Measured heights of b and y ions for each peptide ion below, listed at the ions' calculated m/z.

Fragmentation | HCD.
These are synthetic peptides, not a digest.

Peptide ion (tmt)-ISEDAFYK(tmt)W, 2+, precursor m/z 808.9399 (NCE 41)
205.097: 700 y1
343.254: 3301 b1
430.286: 1500 b2
559.329: 1300 b3
562.355: 2700 y2
674.356: 10000 b4
706.895: 400 b8(2+)
725.418: 2200 y3
745.393: 5000 b5
872.487: 1400 y4
892.461: 4199 b6
943.524: 2000 y5
1055.525: 1600 b7
1058.551: 600 y6
1187.593: 200 y7
1274.625: 1400 y8

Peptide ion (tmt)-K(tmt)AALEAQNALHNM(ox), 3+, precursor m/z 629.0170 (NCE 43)
166.053: 600 y1
280.096: 1400 y2
294.218: 600 b1(2+)
329.736: 1400 b2(2+)
365.255: 3601 b3(2+)
417.155: 1300 y3
421.797: 3101 b4(2+)
486.318: 10000 b5(2+)
521.837: 6099 b6(2+)
585.866: 9702 b7(2+)
587.428: 800 b1
642.887: 9102 b8(2+)
658.465: 500 b2
678.406: 3000 b9(2+)
729.502: 800 b3
734.948: 200 b10(2+)
842.586: 600 b4
971.629: 1000 b5
1042.666: 900 b6
1170.725: 300 b7
1284.768: 200 b8

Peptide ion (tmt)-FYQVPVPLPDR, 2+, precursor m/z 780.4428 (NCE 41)
175.119: 10000 y1
290.146: 300 y2
299.171: 100 y5(2+)
377.239: 6099 b1
387.199: 3501 y3
500.283: 600 y4
540.302: 5498 b2
597.336: 3000 y5
668.361: 9902 b3
696.404: 500 y6
767.429: 5298 b4
793.457: 3999 y7
864.482: 500 b5
892.525: 1000 y8
963.550: 1300 b6
1020.584: 500 y9
1060.603: 200 b7
1173.687: 500 b8
1183.647: 1300 y10

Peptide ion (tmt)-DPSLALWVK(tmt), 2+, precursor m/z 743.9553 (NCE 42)
345.197: 10000 b1
376.276: 4900 y1
442.250: 400 b2
475.344: 3101 y2
529.282: 1500 b3
642.366: 2300 b4
661.423: 2500 y3
713.403: 4099 b5
774.508: 1100 y4
826.487: 2400 b6
845.545: 800 y5
958.629: 200 y6
1012.567: 600 b7
1045.661: 100 y7
1111.635: 200 b8
1142.714: 800 y8

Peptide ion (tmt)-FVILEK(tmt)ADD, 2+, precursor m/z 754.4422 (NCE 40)
377.239: 10000 b1
476.307: 9502 b2
589.391: 6802 b3
594.891: 1700 b6(2+)
630.410: 700 b7(2+)
677.367: 2500 y4
687.924: 3301 b8(2+)
702.475: 4199 b4
806.409: 2400 y5
831.518: 4099 b5
919.493: 2800 y6
1032.578: 2800 y7
1131.646: 1801 y8

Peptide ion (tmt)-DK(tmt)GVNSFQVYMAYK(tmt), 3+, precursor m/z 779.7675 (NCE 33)
345.197: 1400 b1
351.731: 300 b2(2+)
376.276: 3701 y1
380.242: 400 b3(2+)
429.776: 800 b4(2+)
486.798: 2200 b5(2+)
530.314: 3301 b6(2+)
539.339: 3501 y2
603.848: 3401 b7(2+)
610.376: 4099 y3
667.877: 10000 b8(2+)
702.455: 200 b2
717.411: 3201 b9(2+)
741.417: 2800 y4
759.477: 200 b3
798.943: 1100 b10(2+)
858.545: 200 b4
864.463: 200 b11(2+)
899.982: 100 b12(2+)
904.480: 2500 y5
972.588: 200 b5
997.053: 200 y13(2+)
1003.548: 900 y6
1059.620: 200 b6
1131.607: 300 y7
1206.688: 300 b7
1334.747: 300 b8

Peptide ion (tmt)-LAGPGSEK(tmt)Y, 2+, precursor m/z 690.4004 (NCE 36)
343.254: 10000 b1
414.291: 7900 b2
455.248: 500 y6(2+)
471.313: 5000 b3
483.758: 300 y7(2+)
539.339: 5298 y2
568.366: 300 b4
599.863: 2800 b8(2+)
625.387: 1100 b5
668.382: 1700 y3
712.419: 1400 b6
755.414: 1801 y4
812.435: 1600 y5
841.462: 2600 b7
909.488: 6401 y6
966.509: 9102 y7
1037.547: 9102 y8

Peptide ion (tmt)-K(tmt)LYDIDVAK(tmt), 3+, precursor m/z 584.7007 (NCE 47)
294.218: 4299 b1(2+)
350.760: 2000 b2(2+)
376.276: 5400 y1
447.313: 6401 y2
489.805: 10000 b4(2+)
546.381: 4299 y3
587.428: 2700 b1
603.860: 4900 b6(2+)
653.395: 300 b7(2+)
661.408: 2000 y4
700.512: 700 b2
774.492: 1400 y5
863.576: 300 b3
889.519: 500 y6
978.602: 2300 b4
1052.583: 1400 y7
1091.687: 200 b5
1165.667: 300 y8
1206.714: 1200 b6

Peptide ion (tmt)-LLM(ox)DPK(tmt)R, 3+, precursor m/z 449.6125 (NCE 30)
175.119: 600 y1
315.218: 10000 y3(2+)
343.254: 200 b1
456.338: 300 b2
586.859: 100 b6(2+)
718.401: 1100 b4

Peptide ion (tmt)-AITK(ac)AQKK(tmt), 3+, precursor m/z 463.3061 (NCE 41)
301.207: 2000 b1
376.276: 10000 y1
414.291: 2500 b2
504.371: 2700 y2
515.339: 2300 b3
632.429: 800 y3
685.445: 2300 b4
703.466: 1400 y4
756.482: 1200 b5

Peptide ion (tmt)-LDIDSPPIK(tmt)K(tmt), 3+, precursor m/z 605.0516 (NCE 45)
343.254: 2700 b1
367.270: 300 y2(2+)
376.276: 4199 y1
458.281: 10000 b2
472.339: 1801 y4(2+)
520.865: 3101 y5(2+)
564.381: 1700 y6(2+)
571.365: 1600 b3
621.895: 300 y7(2+)
678.437: 200 y8(2+)
686.392: 9502 b4
733.534: 1600 y2
773.424: 3601 b5
846.618: 800 y3
870.477: 700 b6
943.670: 2600 y4
967.530: 300 b7
1040.723: 1400 y5
1080.614: 200 b8
1127.755: 500 y6
1242.782: 300 y7